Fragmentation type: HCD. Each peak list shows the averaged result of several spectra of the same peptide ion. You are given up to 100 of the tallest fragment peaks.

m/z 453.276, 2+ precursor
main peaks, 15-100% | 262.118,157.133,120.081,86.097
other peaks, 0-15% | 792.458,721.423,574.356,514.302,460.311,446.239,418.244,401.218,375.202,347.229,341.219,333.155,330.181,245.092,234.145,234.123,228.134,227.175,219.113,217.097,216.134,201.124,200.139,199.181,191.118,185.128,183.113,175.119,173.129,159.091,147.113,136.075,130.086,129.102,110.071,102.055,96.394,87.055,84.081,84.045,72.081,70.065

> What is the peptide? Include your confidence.
LAFNLLSK
Reliability: 99%

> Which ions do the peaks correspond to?
ion	m/z
imm K-NH3	84.081
imm L/I	86.097
imm N	87.055
imm F	120.081
y1-H2O	129.102
y1-NH3	130.086
y1	147.113
a2	157.133
int LS-CO	173.129
int LS-H2O	183.113
b2	185.128
int AF-CO	191.118
int LL-CO	199.181
int NL-CO	200.139
int LS	201.124
y2-H2O	216.134
int AF	219.113
int LL	227.175
int NL	228.134
int FN-CO	234.123
y2	234.145
int FN	262.118
int AFN	333.155
int NLL	341.219
y3	347.229
int FNL	375.202
a4	418.244
b4	446.239
y4	460.311
y5	574.356
y6	721.423
y7	792.458